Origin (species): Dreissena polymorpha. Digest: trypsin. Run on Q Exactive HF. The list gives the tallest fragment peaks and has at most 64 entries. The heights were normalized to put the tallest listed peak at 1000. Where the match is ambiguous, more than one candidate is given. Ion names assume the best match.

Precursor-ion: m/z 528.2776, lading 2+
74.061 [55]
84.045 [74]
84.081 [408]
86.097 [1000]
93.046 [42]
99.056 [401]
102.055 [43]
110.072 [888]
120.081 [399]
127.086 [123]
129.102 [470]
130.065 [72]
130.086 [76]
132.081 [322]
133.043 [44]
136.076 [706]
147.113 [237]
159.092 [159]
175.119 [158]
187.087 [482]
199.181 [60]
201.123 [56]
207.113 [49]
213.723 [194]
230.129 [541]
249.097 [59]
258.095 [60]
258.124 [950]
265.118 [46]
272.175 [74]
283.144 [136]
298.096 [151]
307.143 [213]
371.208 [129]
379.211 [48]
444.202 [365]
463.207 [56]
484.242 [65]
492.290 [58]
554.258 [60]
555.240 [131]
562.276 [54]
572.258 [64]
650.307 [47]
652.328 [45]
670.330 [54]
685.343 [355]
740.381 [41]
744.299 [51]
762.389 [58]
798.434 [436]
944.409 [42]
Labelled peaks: 84.045 immonium Q-NH3, 84.081 immonium K-NH3, 86.097 immonium L/I, 110.072 immonium H, 129.102 y1-H2O, 130.086 y1-NH3, 133.043 immonium C(cam), 147.113 y1, 159.092 immonium W, 230.129 a2, 258.124 b2, 298.096 internal HC[Carbamidomethyl], 307.143 y2, 371.208 b3, 379.211 internal LQH, 444.202 y3, 484.242 y7-NH3++, 492.290 internal LLQH, 555.240 y4-NH3, 572.258 y4, 685.343 y5, 798.434 y6
Top candidate: AWLLQHC[Carbamidomethyl]K - almost certain, 99%
Molecular formula: C48H74N14O11S | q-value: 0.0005 | From protein: Glucose-6-phosphate isomerase (DPMN_173383, A0A9D4E2K9) | Position in protein: 231-238 | Taxon: Dreissena polymorpha | Measured neutral mass: 1054.541 Da